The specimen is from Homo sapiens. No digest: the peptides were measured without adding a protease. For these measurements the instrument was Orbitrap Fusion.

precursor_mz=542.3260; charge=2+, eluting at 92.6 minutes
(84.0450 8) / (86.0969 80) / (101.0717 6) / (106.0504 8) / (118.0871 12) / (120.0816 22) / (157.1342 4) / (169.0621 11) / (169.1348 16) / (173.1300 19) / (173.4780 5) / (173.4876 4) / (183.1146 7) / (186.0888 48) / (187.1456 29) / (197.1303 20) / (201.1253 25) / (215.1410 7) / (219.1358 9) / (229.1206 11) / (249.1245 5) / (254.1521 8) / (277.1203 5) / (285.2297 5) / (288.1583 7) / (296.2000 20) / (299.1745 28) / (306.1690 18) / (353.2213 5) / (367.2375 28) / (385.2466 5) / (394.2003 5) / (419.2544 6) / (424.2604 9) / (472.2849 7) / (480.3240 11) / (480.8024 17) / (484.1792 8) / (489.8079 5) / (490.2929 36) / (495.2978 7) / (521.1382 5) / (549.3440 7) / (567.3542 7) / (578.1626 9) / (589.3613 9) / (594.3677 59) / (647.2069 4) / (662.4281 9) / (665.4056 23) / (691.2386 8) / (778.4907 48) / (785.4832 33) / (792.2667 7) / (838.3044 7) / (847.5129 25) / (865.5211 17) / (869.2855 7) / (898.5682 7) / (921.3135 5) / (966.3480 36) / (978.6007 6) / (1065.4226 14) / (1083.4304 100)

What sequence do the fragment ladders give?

The neutral mass calculated from the precursor m/z 542.3260 and charge 2+ is 1082.637 Da.

The y series goes from the C-terminus, and its starting value is water plus a proton (19.018):
y1 106.0504: +87.0326 = S
y2 219.1358: +113.0854 = L/I
y3 306.1690: +87.0332 = S
y4 419.2544: +113.0854 = L/I
y5 490.2929: +71.0385 = A
y6 589.3613: +99.0684 = V
y8 785.4832: +196.1219 = a mass that would fit P + V
y9 898.5682: +113.0850 = L/I
From the end of the y ladder to the whole peptide (MH+): 185.08 = a mass that would fit A + N, or G + Q

The b series is read from the N-terminus and starts from a proton (1.007):
b2 186.0888: +185.0815 = a mass that would fit A + N, or G + Q
b3 299.1745: +113.0857 = L/I
b5 495.2978: +196.1233 = a mass that would fit P + V
b6 594.3677: +99.0699 = V
b7 665.4056: +71.0379 = A
b8 778.4907: +113.0851 = L/I
b9 865.5211: +87.0304 = S
b10 978.6007: +113.0796 = L/I
Going from the last b ion to the whole peptide (MH+ minus water): 87.03 = S

Together the steps give (185.0815 Da)L(196.1233 Da)VALSLS, with each open stretch written as its mass. Mass does not tell L from I, so L stands for either.

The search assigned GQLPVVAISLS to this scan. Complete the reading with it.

185.0815 Da is GQ, whose residues add up to 185.080.
196.1233 Da is PV, whose residues add up to 196.121.
Peptide mass: 1082.634 Da (calculated).

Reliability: 0.99
Matched peaks:
- imm Q-NH3, 84.05
- imm L/I, 86.10
- imm Q, 101.07
- y1, 106.05
- b2-NH3, 169.06
- int PV-CO, 169.13
- b2, 186.09
- int PV, 197.13
- y2-H2O, 201.13
- y2, 219.14
- y3-H2O, 288.16
- int PVV, 296.20
- b3, 299.17
- y3, 306.17
- int PVVA, 367.24
- int AISL, 385.25
- y4, 419.25
- y5-H2O, 472.28
- int PVVAI, 480.32
- y5, 490.29
- b5, 495.30
- int PVVAIS, 567.35
- y6, 589.36
- b6, 594.37
- b7, 665.41
- b8, 778.49
- y8, 785.48
- b9-H2O, 847.51
- b9, 865.52
- y9, 898.57
- b10, 978.60